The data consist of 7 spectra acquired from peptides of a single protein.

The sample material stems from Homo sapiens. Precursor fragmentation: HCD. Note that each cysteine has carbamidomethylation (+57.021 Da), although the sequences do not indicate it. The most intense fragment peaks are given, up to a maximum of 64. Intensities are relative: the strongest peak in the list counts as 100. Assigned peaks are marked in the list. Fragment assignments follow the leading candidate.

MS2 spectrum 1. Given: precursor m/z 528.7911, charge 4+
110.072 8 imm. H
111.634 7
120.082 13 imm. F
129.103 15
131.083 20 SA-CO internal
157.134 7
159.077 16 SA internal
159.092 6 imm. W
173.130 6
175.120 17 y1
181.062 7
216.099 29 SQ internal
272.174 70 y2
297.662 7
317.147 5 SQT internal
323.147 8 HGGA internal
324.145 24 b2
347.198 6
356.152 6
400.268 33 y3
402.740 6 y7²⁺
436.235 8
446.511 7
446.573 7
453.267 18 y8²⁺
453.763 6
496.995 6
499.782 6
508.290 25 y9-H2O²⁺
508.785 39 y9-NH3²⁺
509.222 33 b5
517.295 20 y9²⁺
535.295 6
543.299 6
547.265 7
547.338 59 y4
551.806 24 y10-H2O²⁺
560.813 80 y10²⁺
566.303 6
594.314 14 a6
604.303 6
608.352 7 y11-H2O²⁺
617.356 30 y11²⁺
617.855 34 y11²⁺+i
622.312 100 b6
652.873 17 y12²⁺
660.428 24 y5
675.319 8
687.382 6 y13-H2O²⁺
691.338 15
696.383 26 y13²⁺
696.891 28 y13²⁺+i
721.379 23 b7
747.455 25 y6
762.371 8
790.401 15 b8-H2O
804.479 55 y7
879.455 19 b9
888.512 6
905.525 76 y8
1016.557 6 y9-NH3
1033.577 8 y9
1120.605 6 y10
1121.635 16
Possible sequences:
- WHGGAIVSALSQTGSLFKPR 0.99

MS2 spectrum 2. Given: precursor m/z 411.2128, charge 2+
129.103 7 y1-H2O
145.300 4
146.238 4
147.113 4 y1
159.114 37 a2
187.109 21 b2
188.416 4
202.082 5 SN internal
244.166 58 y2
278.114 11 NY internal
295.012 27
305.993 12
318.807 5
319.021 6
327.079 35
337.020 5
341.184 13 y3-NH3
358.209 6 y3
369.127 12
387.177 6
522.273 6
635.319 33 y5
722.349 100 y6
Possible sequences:
- VSNYNPK 0.99

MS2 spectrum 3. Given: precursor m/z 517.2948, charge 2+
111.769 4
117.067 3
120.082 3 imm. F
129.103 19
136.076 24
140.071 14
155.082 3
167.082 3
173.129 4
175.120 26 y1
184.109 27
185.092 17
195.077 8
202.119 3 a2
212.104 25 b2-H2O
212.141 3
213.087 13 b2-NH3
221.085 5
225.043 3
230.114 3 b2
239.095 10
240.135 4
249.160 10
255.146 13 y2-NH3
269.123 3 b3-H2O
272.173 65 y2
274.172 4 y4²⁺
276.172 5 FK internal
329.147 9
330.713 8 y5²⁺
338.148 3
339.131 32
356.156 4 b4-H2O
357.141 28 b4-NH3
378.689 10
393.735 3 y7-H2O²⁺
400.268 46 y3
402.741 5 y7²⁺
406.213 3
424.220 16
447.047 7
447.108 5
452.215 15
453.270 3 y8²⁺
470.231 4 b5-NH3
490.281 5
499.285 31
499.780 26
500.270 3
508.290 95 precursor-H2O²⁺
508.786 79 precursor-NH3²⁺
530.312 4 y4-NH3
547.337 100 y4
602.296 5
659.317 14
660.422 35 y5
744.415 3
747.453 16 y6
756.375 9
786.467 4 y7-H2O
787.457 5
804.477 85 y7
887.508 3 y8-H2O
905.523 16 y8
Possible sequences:
- QTGSLFKPR 0.99

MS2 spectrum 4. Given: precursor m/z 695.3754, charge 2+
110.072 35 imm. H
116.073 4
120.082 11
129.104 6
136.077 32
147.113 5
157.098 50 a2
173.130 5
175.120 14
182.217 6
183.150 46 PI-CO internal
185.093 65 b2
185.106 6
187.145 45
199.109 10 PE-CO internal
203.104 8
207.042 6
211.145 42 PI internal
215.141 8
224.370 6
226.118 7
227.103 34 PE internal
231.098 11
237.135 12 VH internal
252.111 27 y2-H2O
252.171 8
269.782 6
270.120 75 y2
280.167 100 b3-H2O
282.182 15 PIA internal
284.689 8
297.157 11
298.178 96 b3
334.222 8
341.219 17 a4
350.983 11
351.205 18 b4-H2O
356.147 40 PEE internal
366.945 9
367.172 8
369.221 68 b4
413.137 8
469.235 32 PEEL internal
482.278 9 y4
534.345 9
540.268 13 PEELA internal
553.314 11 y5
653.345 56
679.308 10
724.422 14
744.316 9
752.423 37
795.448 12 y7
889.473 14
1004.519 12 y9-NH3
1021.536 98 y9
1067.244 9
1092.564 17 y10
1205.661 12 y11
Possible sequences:
- SPIAPEELALVHN 0.99

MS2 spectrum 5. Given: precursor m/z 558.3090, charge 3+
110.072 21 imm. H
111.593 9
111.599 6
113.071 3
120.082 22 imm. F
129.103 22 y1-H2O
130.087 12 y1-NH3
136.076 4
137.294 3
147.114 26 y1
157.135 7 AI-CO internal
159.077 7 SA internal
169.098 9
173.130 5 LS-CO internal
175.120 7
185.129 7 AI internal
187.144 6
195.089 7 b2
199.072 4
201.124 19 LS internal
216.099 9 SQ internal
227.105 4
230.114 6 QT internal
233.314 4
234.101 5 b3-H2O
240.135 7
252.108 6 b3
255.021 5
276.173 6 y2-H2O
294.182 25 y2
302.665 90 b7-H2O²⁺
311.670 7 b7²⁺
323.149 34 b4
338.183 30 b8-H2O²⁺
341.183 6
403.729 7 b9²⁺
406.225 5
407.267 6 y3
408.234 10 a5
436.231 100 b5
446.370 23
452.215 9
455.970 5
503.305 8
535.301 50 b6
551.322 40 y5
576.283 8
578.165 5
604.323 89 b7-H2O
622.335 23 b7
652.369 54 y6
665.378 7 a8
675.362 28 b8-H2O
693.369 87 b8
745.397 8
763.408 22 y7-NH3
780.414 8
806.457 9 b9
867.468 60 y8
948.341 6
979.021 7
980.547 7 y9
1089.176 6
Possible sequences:
- HGGAIVSALSQTGSLFK 0.99

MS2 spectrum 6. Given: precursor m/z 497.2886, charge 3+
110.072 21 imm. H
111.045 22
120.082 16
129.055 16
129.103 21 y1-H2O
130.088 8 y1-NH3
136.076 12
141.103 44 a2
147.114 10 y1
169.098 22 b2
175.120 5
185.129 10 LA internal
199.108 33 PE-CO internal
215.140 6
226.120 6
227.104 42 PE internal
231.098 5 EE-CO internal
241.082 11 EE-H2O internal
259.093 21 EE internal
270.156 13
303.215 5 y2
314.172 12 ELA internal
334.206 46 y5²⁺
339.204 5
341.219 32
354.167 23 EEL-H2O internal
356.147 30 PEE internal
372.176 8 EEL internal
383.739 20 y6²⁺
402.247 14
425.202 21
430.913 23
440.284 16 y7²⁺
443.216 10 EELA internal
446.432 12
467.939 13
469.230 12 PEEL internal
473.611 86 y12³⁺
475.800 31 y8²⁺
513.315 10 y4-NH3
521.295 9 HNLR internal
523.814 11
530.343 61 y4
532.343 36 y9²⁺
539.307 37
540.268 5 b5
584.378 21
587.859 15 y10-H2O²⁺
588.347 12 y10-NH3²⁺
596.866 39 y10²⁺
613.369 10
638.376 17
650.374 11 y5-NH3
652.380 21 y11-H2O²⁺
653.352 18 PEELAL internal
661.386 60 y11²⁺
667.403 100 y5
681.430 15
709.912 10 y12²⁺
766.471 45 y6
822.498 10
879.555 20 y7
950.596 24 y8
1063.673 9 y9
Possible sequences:
- APEELALVHNLRK 0.99

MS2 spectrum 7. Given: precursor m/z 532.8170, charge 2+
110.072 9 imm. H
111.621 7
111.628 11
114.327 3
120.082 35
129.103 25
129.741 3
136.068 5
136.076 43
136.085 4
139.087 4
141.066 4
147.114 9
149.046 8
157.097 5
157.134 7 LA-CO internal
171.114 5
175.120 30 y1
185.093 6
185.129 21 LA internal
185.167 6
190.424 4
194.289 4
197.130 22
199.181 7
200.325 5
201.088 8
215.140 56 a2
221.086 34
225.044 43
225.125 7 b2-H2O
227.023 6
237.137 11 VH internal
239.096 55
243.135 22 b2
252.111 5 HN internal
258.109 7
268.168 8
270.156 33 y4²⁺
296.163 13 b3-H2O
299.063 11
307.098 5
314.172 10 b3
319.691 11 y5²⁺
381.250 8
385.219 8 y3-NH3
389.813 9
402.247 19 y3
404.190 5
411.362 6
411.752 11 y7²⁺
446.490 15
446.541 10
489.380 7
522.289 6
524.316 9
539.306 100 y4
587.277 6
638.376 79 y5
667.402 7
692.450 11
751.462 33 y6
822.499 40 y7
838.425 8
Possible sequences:
- ELALVHNLR 0.99

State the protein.
Small ribosomal subunit protein mS29 (DAP3, P51398).

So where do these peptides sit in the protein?
SPIAPEELALVHN (280-292), APEELALVHNLRK (283-295), ELALVHNLR (286-294), WHGGAIVSALSQTGSLFKPR (301-320), HGGAIVSALSQTGSLFK (302-318), QTGSLFKPR (312-320), VSNYNPK (345-351).

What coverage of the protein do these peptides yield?
Of the 398 residues in the protein, the peptides cover 43, or 11%.